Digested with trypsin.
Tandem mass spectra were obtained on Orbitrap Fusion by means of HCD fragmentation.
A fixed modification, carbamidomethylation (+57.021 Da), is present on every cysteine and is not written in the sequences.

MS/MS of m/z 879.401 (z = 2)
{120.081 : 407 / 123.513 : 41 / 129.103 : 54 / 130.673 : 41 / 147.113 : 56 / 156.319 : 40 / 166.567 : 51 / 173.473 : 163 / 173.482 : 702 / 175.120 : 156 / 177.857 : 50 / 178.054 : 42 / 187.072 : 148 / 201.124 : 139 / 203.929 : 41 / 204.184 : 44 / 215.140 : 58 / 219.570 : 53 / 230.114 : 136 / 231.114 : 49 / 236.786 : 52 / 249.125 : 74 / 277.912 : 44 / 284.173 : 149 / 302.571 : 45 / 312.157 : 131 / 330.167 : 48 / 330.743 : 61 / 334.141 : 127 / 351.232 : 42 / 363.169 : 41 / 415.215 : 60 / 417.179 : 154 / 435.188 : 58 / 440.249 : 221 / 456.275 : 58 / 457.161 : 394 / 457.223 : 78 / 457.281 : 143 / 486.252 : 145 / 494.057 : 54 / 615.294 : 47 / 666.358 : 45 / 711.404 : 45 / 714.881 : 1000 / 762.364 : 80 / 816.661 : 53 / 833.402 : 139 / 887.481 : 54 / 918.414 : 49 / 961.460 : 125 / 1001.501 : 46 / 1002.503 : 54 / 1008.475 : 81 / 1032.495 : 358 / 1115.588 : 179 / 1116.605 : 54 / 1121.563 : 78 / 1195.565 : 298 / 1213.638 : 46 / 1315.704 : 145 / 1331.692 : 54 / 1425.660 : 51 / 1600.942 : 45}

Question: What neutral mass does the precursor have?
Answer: M = (m/z − 1.00728) × 2 = 1756.787 Da.

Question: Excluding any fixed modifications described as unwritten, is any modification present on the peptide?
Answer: No modifications to list.

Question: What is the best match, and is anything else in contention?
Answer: DAFTQYAQAFEAMHK
Certainty: 0.99

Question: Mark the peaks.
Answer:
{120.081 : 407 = immonium F / 123.513 : 41 = ? / 129.103 : 54 = y(1)-H2O / 130.673 : 41 = ? / 147.113 : 56 = y(1) / 156.319 : 40 = ? / 166.567 : 51 = ? / 173.473 : 163 = ? / 173.482 : 702 = ? / 175.120 : 156 = ? / 177.857 : 50 = ? / 178.054 : 42 = ? / 187.072 : 148 = b(2) / 201.124 : 139 = ? / 203.929 : 41 = ? / 204.184 : 44 = ? / 215.140 : 58 = ? / 219.570 : 53 = ? / 230.114 : 136 = ? / 231.114 : 49 = ? / 236.786 : 52 = ? / 249.125 : 74 = ? / 277.912 : 44 = ? / 284.173 : 149 = y(2) / 302.571 : 45 = ? / 312.157 : 131 = ? / 330.167 : 48 = ? / 330.743 : 61 = ? / 334.141 : 127 = b(3) / 351.232 : 42 = ? / 363.169 : 41 = int. QYA / 415.215 : 60 = y(3) / 417.179 : 154 = b(4)-H2O / 435.188 : 58 = b(4) / 440.249 : 221 = ? / 456.275 : 58 = ? / 457.161 : 394 = ? / 457.223 : 78 = ? / 457.281 : 143 = ? / 486.252 : 145 = y(4) / 494.057 : 54 = ? / 615.294 : 47 = y(5) / 666.358 : 45 = ? / 711.404 : 45 = ? / 714.881 : 1000 = ? / 762.364 : 80 = y(6) / 816.661 : 53 = ? / 833.402 : 139 = y(7) / 887.481 : 54 = ? / 918.414 : 49 = ? / 961.460 : 125 = y(8) / 1001.501 : 46 = ? / 1002.503 : 54 = ? / 1008.475 : 81 = ? / 1032.495 : 358 = y(9) / 1115.588 : 179 = ? / 1116.605 : 54 = ? / 1121.563 : 78 = ? / 1195.565 : 298 = y(10) / 1213.638 : 46 = ? / 1315.704 : 145 = ? / 1331.692 : 54 = ? / 1425.660 : 51 = ? / 1600.942 : 45 = ?}

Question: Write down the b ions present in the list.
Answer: b2, b3 and b4.

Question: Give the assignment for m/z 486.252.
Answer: m/z 486.252, ion y(4), the last 4 residues (AMHK), charge 1+.

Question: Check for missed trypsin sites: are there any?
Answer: None present.